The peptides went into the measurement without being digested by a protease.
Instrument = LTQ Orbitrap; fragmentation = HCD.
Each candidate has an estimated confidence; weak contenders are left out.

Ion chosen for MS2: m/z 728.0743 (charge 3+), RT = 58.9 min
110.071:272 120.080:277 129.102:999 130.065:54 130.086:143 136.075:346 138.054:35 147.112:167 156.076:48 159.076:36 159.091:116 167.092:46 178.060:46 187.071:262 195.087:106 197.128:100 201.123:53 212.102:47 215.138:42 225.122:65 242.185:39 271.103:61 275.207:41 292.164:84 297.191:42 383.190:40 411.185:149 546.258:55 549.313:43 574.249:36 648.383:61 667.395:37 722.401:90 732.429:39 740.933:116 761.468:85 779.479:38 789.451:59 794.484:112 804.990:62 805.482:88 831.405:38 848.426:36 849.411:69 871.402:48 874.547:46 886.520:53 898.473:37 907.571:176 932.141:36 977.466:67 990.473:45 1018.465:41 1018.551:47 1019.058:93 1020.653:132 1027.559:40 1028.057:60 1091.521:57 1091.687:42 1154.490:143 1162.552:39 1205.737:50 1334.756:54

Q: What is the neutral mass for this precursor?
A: With 1.00728 as the proton mass, (m/z − 1.00728) × 3 = 2181.201 Da.

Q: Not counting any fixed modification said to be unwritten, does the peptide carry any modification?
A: Yes. To report: cyclisation to pyroglutamate on the N-terminus.

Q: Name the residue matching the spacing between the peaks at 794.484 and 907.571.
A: Here the gap is 113.087, a match for leucine or isoleucine (L/I) with its residue mass of 113.084.

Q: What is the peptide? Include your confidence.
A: (-17.03)-QLGEYKFQNALLVRYTKK [0.99]

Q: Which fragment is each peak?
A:
m/z 147.112: y1
m/z 275.207: y2
m/z 794.484: y6
m/z 907.571: y7
m/z 1020.653: y8
m/z 1091.687: y9
m/z 1205.737: y10
m/z 667.395: y11(2+)
m/z 740.933: y12(2+)
m/z 804.990: y13(2+)
m/z 886.520: y14(2+)
m/z 225.122: b2
m/z 411.185: b4
m/z 574.249: b5
m/z 849.411: b7
m/z 977.466: b8
m/z 1091.521: b9
m/z 546.258: b9(2+)
m/z 1162.552: b10
m/z 1018.551: b17(2+)
m/z 129.102: y1-18
m/z 130.086: y1-17
m/z 732.429: y12-17(2+)
m/z 1027.559: y17-17(2+)
m/z 831.405: b7-18
m/z 197.128: a2
m/z 383.190: a4
m/z 722.401: parent-17(3+)
m/z 159.076: internal GE-28
m/z 187.071: internal GE
m/z 292.164: internal YK
m/z 549.313: internal RYTK
m/z 120.080: Imm-F
m/z 136.075: Imm-Y
m/z 1019.058: b17(2+) 13C
m/z 1028.057: y17-17(2+) 13C

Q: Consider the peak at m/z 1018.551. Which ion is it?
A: m/z 1018.551 represents b17(2+), namely the first 17 residues (QLGEYKFQNALLVRYTK), charge 2+.

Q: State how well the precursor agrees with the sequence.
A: The m/z calculates to 728.0722, so the error is +3.0 ppm.

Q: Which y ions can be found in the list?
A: y1, y2, y6, y7, y8, y9, y10, y11, y12, y13 and y14.